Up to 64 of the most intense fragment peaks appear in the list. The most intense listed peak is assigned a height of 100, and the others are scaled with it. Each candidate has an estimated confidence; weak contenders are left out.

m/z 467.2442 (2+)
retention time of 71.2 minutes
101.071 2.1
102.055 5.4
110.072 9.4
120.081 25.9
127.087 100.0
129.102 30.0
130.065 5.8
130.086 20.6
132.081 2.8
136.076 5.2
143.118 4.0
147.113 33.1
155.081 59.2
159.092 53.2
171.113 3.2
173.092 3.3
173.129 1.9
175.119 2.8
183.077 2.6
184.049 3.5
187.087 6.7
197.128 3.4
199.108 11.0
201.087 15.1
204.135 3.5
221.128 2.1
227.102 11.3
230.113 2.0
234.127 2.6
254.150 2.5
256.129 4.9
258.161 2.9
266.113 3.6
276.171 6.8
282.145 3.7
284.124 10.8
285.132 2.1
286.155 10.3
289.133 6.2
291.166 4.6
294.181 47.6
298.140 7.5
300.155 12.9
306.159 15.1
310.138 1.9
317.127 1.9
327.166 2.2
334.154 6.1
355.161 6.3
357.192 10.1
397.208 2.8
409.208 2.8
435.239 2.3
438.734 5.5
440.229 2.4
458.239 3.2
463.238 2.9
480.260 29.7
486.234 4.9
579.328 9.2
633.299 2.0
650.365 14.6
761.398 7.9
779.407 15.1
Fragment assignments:
102.055,imm. E
120.081,imm. F
127.087,a2
129.102,y1-H2O
130.086,y1-NH3
143.118,AV-CO internal
147.113,y1
155.081,b2
159.092,imm. W
171.113,AV internal
173.092,EA-CO internal
183.077,EA-H2O internal
199.108,PE-CO internal
201.087,EA internal
227.102,PE internal
256.129,a3
258.161,VW-CO internal
266.113,b3-H2O
276.171,y2-H2O
282.145,EAV-H2O internal
284.124,b3
286.155,VW internal
294.181,y2
298.140,PEA internal
300.155,EAV internal
306.159,WF-CO internal
327.166,a4
334.154,WF internal
355.161,b4
357.192,AVW internal
397.208,PEAV internal
438.734,y7(2+)
458.239,precursor-H2O(2+)
463.238,y3-NH3
480.260,y3
486.234,EAVW internal
579.328,y4
650.365,y5
761.398,y6-H2O
779.407,y6
Putative peptide: GPEAVWFK
Probability correct: 99%
Other contenders: none
Monoisotopic mass: 932.4756 Da | Share of listed intensity explained: 88% | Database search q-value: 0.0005 | Termini: one end was not made by the enzyme

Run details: The sample was taken from Arabidopsis thaliana. Sample details: genotype: FER-GFP transgenic; treatment: FER-GFP pull-down. The digesting enzyme was trypsin. Acquisition: HCD on Q Exactive Plus.